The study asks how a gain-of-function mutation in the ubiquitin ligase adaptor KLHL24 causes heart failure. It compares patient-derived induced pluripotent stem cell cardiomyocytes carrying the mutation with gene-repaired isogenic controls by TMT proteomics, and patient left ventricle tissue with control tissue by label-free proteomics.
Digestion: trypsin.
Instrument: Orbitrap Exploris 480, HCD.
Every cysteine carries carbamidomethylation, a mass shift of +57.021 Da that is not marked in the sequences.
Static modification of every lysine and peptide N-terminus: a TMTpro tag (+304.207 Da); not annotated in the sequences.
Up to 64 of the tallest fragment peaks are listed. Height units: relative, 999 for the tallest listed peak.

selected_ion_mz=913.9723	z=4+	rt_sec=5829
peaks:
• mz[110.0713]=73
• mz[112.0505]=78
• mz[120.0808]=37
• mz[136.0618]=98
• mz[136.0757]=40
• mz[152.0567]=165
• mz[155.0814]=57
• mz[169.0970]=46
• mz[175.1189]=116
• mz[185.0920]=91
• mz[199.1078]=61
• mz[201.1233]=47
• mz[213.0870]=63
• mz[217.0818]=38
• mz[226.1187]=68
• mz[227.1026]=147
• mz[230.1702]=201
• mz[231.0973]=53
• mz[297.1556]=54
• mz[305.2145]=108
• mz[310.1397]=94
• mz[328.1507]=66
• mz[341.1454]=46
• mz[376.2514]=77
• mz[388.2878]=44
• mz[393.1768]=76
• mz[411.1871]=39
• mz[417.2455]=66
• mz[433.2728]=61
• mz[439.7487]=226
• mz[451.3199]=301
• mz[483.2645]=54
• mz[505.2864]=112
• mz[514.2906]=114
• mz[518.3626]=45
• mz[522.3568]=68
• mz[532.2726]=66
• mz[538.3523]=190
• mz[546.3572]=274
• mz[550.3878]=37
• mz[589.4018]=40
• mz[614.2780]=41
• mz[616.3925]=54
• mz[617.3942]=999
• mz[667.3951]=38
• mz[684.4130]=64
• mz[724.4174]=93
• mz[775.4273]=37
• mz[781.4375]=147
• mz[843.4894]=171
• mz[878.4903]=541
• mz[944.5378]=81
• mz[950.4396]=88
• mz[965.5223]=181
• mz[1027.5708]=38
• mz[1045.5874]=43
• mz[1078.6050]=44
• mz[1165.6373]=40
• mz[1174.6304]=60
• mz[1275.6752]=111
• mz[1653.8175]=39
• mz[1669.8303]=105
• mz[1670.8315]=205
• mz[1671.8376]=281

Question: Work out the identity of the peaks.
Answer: 451.3199 [y1+], 538.3523 [y2+], 667.3951 [y3+], 724.4174 [y4+], 781.4375 [y5+], 878.4903 [y6+], 439.7487 [y6++], 965.5223 [y7+], 483.2645 [y7++], 1078.6050 [y8+], 1165.6373 [y9+], 376.2514 [b1+], 433.2728 [b2+], 546.3572 [b3+], 617.3942 [b4+], 843.4894 [b6+], 944.5378 [b7+], 1045.5874 [b8+], 1174.6304 [b9+], 1275.6752 [b10+], 1027.5708 [b8-H2O+], 518.3626 [a3+], 589.4018 [a4+], 155.0814 [int. PG], 169.0970 [int. AP], 185.0920 [int. SP], 199.1078 [int. TP], 201.1233 [int. LS], 213.0870 [int. ET-H2O], 217.0818 [int. SE], 226.1187 [int. PAG], 227.1026 [int. PE], 231.0973 [int. ET], 297.1556 [int. PAGA], 310.1397 [int. PET-H2O], 328.1507 [int. PET], 341.1454 [int. PGGE], 305.2145 [whole tag]

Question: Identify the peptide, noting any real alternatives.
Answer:
#1 AGLAPETTETPAGASETAQATDLSLSPGGESK, 99%

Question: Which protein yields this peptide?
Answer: Proline-rich transmembrane protein 2 (PRRT2, Q7Z6L0), residues 65 to 96.